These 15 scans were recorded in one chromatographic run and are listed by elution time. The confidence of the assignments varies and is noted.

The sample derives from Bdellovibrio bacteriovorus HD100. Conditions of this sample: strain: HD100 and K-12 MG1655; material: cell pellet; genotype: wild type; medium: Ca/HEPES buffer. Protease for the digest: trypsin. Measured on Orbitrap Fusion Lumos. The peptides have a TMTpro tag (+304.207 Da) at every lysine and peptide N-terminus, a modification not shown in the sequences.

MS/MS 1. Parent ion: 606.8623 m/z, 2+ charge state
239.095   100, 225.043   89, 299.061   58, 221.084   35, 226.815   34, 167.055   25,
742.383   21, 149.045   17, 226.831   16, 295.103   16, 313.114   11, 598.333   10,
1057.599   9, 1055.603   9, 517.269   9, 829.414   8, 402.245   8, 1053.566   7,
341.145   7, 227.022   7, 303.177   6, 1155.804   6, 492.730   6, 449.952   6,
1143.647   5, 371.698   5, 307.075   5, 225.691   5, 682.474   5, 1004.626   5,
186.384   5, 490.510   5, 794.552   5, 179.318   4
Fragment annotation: nothing assigned
Peptide: none found

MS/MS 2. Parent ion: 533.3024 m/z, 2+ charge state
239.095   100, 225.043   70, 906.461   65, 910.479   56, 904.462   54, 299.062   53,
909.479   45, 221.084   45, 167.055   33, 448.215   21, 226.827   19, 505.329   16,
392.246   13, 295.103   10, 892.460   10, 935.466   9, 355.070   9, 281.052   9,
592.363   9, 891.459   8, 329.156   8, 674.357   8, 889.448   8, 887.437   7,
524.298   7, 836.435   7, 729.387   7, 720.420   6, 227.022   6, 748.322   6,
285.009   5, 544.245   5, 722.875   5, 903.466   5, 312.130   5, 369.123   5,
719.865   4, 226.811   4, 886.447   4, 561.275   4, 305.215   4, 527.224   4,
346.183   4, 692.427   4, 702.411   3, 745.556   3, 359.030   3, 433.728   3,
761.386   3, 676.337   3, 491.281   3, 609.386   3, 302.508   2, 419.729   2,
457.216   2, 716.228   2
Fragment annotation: 346.18 [y3 +NGR], 561.28 [y5 +SQ], 674.36 [y6 +I], 392.25 [b1 +S], 505.33 [b2 +I], 592.36 [b3 +S], 720.42 [b4 +Q], 329.16 [y3-NH3], 457.22 [y4-NH3], 544.25 [y5-NH3], 702.41 [b4-H2O], 692.43 [a4], 524.30 [prec-H2O^2], 305.22 [intact tag]
Peptide: SISQNGR
Est. probability: 0.45

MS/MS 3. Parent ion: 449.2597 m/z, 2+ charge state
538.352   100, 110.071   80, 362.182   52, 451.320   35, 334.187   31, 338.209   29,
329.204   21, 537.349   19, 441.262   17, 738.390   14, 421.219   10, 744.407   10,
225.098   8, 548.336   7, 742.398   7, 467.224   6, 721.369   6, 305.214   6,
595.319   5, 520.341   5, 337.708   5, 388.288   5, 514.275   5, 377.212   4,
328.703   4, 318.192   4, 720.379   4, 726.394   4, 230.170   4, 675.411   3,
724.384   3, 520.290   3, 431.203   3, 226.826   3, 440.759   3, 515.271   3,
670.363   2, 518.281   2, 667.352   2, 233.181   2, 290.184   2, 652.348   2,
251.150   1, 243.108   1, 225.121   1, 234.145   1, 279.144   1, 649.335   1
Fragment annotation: nothing assigned
Peptide: none found

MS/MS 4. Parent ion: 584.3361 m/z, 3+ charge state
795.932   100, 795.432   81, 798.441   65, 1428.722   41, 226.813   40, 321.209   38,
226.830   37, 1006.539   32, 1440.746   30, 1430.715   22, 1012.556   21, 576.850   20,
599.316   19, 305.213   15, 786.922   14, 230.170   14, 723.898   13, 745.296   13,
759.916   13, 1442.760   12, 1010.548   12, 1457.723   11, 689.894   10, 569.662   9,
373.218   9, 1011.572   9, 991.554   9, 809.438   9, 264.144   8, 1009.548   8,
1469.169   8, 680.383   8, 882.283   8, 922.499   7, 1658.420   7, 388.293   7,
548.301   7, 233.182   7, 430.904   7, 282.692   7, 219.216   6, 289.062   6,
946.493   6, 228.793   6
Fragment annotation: 373.22 [y3 +TPR], 599.32 [y5 +PE], 680.38 [y9^2], 576.85 [b5^2], 689.89 [b7^2 +PE], 305.21 [intact tag]
Peptide: SEAKQPETPR
Est. probability: 0.40

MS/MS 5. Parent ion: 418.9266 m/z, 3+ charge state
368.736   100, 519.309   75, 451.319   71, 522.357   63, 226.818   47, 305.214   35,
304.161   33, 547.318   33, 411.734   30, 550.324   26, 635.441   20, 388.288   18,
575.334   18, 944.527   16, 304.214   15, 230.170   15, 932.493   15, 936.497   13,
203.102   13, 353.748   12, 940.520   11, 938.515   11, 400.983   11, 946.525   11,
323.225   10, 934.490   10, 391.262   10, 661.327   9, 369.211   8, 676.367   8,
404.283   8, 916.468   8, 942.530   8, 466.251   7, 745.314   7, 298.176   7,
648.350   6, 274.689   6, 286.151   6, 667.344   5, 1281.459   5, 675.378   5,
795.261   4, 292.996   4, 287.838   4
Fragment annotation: nothing assigned
Peptide: no peptide assigned

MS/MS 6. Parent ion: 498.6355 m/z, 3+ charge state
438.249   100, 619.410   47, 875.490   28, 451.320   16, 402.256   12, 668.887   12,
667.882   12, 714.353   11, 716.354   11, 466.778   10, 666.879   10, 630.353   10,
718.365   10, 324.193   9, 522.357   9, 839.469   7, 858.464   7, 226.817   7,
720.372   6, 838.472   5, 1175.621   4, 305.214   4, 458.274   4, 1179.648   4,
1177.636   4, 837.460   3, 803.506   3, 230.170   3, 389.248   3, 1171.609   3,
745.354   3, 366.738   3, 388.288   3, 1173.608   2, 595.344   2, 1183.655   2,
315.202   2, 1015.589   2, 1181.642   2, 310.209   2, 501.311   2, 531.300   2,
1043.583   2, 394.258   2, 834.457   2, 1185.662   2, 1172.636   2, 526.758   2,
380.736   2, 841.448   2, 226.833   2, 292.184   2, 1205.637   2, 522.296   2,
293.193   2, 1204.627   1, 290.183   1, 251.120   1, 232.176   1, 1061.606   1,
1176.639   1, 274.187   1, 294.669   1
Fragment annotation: 451.32 [y1 +K], 522.36 [y2 +A], 619.41 [y3 +P], 310.21 [y3^2], 324.19 [b3^2 +RGE], 380.74 [b4^2 +I], 875.49 [b5 +D], 438.25 [b5^2], 1043.58 [b7 +PA], 522.30 [b7^2], 501.31 [b2-NH3], 630.35 [b3-NH3], 858.46 [b5-NH3], 1015.59 [a7], 305.21 [intact tag]
Peptide: RGEIDPAK
Est. probability: 0.85
Share of listed intensity explained: 56%

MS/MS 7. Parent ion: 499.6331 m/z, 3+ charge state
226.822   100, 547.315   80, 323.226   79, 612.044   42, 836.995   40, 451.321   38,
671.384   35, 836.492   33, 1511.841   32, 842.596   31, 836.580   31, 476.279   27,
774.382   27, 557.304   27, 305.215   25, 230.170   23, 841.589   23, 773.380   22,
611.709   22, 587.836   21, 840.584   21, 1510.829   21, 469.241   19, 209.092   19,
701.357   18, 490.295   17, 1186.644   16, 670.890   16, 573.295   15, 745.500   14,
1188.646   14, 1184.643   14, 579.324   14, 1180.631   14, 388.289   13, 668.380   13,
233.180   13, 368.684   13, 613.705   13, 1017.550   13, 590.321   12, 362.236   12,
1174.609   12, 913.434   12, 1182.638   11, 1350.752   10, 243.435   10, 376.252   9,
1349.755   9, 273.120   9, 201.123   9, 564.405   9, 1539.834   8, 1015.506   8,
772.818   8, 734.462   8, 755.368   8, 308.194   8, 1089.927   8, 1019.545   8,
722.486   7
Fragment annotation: nothing assigned
Peptide: unassigned

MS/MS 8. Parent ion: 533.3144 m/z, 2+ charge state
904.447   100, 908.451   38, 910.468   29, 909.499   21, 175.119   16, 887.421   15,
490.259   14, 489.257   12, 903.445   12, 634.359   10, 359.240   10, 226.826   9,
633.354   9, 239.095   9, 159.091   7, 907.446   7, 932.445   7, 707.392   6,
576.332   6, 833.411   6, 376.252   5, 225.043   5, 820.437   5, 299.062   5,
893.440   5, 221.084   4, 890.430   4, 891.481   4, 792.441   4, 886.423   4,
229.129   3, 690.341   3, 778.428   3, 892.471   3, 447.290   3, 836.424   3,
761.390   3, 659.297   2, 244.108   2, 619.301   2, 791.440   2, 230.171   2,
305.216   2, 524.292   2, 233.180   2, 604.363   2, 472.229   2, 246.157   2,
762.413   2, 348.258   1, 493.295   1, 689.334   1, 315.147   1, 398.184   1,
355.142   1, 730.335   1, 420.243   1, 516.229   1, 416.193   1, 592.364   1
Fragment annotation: 175.12 [y1 +R], 359.24 [y3 +AL], 493.30 [b2 +ST], 592.36 [b3 +V], 707.39 [b4 +D], 778.43 [b5 +A], 305.22 [intact tag]
Peptide: STVDALR
Est. probability: 0.25
Likely interfering peptide: AAEGWAR, charge 2, m/z 532.79; its peaks: 246.16 [y2], 447.29 [b2], 489.26 [y4], 576.33 [b3], 633.35 [b4], 689.33 [y6]

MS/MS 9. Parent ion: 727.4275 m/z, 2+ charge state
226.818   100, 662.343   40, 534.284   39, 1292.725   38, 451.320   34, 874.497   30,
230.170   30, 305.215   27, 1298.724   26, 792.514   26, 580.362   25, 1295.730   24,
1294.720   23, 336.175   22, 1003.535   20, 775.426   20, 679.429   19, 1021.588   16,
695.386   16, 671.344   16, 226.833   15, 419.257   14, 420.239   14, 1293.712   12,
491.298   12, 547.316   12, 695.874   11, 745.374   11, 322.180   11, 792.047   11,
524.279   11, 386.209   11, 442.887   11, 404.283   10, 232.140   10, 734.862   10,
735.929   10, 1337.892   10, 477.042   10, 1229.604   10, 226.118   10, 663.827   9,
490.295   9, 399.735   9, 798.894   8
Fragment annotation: 451.32 [y1 +K], 580.36 [y2 +E], 679.43 [y3 +V], 792.51 [y4 +L], 1021.59 [y6 +ND], 547.32 [b2 +QN], 662.34 [b3 +D], 775.43 [b4 +L], 874.50 [b5 +V], 1003.54 [b6 +E], 305.22 [intact tag]
Peptide: QNDLVEK
Est. probability: 0.95
Share of listed intensity explained: 31%

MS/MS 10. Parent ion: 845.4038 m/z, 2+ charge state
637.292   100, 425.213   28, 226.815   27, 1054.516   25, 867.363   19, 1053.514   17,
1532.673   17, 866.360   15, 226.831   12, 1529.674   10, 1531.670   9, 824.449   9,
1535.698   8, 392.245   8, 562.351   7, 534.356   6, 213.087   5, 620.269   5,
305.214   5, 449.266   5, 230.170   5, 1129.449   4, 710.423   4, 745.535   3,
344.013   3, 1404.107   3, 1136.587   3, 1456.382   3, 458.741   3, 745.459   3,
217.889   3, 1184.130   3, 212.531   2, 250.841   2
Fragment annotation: 425.21 [y3 +YSR], 637.29 [y5 +PD], 866.36 [y8 +GGD], 392.25 [b1 +S], 449.27 [b2 +G], 562.35 [b3 +I], 824.45 [b5 +FD], 1053.51 [b8 +GGD], 620.27 [y5-NH3], 534.36 [a3], 213.09 [internal DP], 305.21 [intact tag]
Peptide: SGIFDGGDPDYSR
Est. probability: 0.85
Share of listed intensity explained: 55%

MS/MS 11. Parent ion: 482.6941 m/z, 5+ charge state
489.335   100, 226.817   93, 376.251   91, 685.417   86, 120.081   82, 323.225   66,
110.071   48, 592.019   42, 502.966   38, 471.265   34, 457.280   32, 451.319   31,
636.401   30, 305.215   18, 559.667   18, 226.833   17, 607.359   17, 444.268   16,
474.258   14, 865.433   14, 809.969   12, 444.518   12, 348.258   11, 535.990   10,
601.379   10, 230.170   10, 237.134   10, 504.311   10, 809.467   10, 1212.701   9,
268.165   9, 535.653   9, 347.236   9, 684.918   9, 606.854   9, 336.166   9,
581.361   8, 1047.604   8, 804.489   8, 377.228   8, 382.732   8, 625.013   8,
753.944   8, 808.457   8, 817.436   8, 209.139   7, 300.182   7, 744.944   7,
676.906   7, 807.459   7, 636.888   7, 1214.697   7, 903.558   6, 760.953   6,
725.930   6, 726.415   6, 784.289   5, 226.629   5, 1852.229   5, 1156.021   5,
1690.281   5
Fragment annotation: nothing assigned
Peptide: not identified

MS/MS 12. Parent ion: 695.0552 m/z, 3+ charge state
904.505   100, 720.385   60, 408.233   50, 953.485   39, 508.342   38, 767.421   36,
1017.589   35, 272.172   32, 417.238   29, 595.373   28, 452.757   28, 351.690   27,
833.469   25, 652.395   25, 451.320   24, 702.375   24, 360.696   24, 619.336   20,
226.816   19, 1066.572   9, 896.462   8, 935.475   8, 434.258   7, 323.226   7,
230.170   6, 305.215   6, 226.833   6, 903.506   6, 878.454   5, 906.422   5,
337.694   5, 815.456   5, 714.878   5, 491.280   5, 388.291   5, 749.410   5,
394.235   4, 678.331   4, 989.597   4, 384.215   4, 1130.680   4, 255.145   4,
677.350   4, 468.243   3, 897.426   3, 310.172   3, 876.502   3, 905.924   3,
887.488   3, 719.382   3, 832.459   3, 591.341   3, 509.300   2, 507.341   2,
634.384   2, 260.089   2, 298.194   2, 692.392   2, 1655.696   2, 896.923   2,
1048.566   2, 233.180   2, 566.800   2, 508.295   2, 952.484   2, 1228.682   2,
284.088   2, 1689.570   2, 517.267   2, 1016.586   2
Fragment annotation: nothing assigned
Peptide: no peptide assigned

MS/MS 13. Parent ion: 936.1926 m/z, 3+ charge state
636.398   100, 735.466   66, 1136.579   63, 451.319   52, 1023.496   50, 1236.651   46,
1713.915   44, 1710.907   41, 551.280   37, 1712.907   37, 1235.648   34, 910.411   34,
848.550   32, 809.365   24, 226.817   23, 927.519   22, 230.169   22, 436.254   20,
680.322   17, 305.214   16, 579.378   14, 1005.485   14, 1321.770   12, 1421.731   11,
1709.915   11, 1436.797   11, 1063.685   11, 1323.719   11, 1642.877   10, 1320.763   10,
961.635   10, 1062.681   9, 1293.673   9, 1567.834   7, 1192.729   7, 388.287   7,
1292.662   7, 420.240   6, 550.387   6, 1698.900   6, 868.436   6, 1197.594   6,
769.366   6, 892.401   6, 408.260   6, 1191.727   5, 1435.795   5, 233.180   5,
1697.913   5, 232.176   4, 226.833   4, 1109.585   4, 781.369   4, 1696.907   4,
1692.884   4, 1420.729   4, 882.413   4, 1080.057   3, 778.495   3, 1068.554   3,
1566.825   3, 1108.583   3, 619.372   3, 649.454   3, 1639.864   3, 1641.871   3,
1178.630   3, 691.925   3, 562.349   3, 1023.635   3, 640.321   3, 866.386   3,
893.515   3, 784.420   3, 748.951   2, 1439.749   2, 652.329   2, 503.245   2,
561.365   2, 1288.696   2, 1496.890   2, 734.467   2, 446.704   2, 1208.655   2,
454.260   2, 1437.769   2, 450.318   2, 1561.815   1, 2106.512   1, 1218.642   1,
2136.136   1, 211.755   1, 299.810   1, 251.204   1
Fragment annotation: 451.32 [y1 +K], 550.39 [y2 +V], 649.45 [y3 +V], 778.50 [y4 +E], 893.52 [y5 +D], 691.93 [y7^2 +GK], 1496.89 [y8 +N], 748.95 [y8^2], 420.24 [b1 +D], 640.32 [b3 +GY], 769.37 [b4 +E], 868.44 [b5 +V], 1068.55 [b7 +TV], 1197.59 [b8 +E], 1178.63 [b16^2], 1292.66 [b9-H2O], 305.21 [intact tag], 1293.67 [b9-H2O M+1]
Peptide: DGYEVTVEINGKDEVVK
Est. probability: 0.90
Share of listed intensity explained: 12%
Likely interfering peptide: MDEETLIVGQK, charge 2, m/z 936.02; its peaks: 551.28 [b2], 579.38 [y2], 636.40 [y3], 680.32 [b3], 735.47 [y4], 809.37 [b4], 848.55 [y5], 910.41 [b5], 961.64 [y6], 1023.50 [b6], 1062.68 [y7], 1136.58 [b7], 1191.73 [y8], 1235.65 [b8], 1320.76 [y9], 1420.73 [b10], 1435.80 [y10]

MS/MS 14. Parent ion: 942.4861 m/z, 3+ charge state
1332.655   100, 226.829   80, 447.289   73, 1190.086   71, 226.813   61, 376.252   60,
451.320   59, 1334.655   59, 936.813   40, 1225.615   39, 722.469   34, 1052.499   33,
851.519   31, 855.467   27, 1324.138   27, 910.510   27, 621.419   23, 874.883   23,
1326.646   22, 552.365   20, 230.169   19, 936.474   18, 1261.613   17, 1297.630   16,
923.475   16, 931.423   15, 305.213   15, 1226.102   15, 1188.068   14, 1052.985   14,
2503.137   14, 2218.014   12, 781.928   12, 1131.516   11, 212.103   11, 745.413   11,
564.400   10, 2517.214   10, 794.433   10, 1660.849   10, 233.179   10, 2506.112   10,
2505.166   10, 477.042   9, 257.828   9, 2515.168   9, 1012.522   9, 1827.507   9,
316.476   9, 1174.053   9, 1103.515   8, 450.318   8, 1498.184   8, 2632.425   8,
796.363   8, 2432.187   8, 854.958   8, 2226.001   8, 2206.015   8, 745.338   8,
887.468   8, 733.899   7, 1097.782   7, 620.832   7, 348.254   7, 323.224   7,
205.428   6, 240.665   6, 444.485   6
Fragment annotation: nothing assigned
Peptide: not identified

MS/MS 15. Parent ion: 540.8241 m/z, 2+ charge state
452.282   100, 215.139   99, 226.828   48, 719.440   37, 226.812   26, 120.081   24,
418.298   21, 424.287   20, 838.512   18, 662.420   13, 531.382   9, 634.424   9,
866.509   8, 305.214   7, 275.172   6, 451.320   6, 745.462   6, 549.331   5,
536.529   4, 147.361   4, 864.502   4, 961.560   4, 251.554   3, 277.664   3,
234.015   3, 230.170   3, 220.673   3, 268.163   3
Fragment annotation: 215.14 [y2 +PV], 452.28 [b1 +F], 549.33 [b2 +P], 662.42 [b3 +I], 719.44 [b4 +G], 866.51 [b5 +F], 424.29 [a1], 634.42 [a3], 838.51 [a5], 268.16 [internal PIG], 120.08 [imm F], 305.21 [intact tag]
Peptide: FPIGFPV
Est. probability: 0.65